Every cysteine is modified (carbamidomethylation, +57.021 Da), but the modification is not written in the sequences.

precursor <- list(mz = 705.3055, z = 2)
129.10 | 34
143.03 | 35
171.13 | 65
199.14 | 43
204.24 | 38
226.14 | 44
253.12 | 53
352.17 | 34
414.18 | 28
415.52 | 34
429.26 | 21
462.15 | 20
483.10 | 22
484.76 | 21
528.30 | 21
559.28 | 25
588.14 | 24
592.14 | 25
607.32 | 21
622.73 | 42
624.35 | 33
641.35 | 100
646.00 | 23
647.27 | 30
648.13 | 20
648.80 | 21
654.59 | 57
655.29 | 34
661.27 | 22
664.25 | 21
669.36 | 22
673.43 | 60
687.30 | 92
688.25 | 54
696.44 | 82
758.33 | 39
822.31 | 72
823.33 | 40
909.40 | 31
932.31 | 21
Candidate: TPQSSSPMDQM[Oxidation]GK, probability 80%; alternatively TPQSSSPM[Oxidation]DQMGK, probability 20%
Too few site-determining ions to place the modification firmly.
Source protein: AT-rich interactive domain-containing protein 1A (Arid1a, A2BH40) | Observed mass: 1408.596 Da
Identified fragments, taking the likeliest candidate:
| m/z | ion |
|---|---|
| 129.10 | y1-18 |
| 171.13 | a2 |
| 199.14 | b2 |
| 204.24 | y2 |
| 414.18 | b4 |
| 462.15 | y4-17 |
| 483.10 | b5-18 |
| 588.14 | b6 |
| 646.00 | y12-18^2 |
| 696.44 | p-18^2 |
| 822.31 | y7 |
| 823.33 | y7+i |
| 909.40 | y8 |

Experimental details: Organism(s): Mus musculus. The sample: material: foetal testis; time: embryonic day 16.5; genotype: Spocd1 HA-tagged (Spocd1HA/+); treatment: benzonase; extract: anti-HA immunoprecipitation. Peptides were generated by digestion with trypsin. The instrument in this experiment was Orbitrap Fusion Lumos; ions were fragmented by HCD. MS2 resolution: low (0.5 m/z tolerance).